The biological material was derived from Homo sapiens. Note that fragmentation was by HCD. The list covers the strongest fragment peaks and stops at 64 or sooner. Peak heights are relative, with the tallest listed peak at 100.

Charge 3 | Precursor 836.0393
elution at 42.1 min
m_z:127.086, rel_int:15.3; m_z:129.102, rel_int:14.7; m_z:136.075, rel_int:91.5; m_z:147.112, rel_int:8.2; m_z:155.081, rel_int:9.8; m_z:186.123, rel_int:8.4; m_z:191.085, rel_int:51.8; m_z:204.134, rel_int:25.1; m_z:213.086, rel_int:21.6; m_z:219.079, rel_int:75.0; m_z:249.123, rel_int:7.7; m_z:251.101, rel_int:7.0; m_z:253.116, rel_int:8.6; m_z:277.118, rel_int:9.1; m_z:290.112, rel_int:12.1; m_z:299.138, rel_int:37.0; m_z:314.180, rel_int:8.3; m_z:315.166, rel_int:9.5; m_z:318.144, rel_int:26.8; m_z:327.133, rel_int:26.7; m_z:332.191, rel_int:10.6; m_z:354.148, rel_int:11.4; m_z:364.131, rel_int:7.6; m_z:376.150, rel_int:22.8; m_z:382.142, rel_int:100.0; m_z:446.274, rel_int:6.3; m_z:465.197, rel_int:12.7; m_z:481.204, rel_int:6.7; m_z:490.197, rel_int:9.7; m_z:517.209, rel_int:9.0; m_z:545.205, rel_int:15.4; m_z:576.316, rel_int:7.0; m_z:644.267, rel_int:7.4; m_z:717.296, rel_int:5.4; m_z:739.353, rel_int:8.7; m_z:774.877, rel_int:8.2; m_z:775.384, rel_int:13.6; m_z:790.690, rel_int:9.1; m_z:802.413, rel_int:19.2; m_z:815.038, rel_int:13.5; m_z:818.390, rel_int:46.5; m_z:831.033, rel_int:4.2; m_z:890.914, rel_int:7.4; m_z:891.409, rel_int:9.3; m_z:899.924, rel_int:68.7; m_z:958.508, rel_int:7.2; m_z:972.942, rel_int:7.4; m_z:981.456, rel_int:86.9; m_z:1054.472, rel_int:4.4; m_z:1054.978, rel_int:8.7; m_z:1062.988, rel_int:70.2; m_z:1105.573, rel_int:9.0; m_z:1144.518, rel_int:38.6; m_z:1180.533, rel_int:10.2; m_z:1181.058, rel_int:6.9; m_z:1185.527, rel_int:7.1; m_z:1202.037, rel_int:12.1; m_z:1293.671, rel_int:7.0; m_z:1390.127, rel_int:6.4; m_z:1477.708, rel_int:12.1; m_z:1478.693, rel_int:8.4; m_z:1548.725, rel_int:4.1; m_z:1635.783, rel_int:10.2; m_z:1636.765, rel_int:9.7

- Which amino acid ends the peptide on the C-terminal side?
  K, lysine.

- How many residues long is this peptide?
  20 residues in total.

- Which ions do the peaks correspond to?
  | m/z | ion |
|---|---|
| 129.10 | y1-H2O |
| 136.08 | imm. Y |
| 147.11 | y1 |
| 155.08 | b2-CH4SO |
| 186.12 | y2-H2O |
| 191.09 | a2 |
| 204.13 | y2 |
| 219.08 | b2 |
| 249.12 | internal EF-CO |
| 251.10 | internal YS |
| 277.12 | internal EF |
| 299.14 | internal YY-CO |
| 314.18 | y3-H2O |
| 315.17 | y3-NH3 |
| 318.14 | b3-CH4SO |
| 327.13 | internal YY |
| 332.19 | y3 |
| 354.15 | a3 |
| 364.13 | b3-H2O |
| 382.14 | b3 |
| 481.20 | b4-CH4SO |
| 490.20 | internal YYY |
| 517.21 | a4 |
| 545.21 | b4 |
| 576.32 | y5 |
| 644.27 | b5-CH4SO |
| 739.35 | y12^2+ |
| 774.88 | y13^2+ |
| 775.38 | y13^2+ iso1 |
| 802.41 | y7 |
| 818.39 | y14^2+ |
| 890.91 | y15-H2O^2+ |
| 891.41 | y15-NH3^2+ |
| 899.92 | y15^2+ |
| 958.51 | y8 |
| 972.94 | y16-NH3^2+ |
| 981.46 | y16^2+ |
| 1054.47 | y17-NH3^2+ |
| 1054.98 | y17-NH3^2+ iso1 |
| 1062.99 | y17^2+ |
| 1105.57 | y9 |
| 1144.52 | y18^2+ |
| 1477.71 | y12 |
| 1635.78 | y14 |

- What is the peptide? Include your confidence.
  M[+15.9949]AYYYYSANEEFRPEMLQGK
Confidence in the match: very strong

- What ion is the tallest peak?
  The ion observed at m/z 382.142 is b3. It represents the first 3 residues (MAY), charge 1+.

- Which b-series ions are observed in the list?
  b2, b3 and b4.

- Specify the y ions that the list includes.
  y1, y2, y3, y5, y7, y8, y9, y12, y13, y14, y15, y16, y17 and y18.

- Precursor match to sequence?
  Compared with the calculated m/z (836.0400), the error amounts to -0.8 ppm.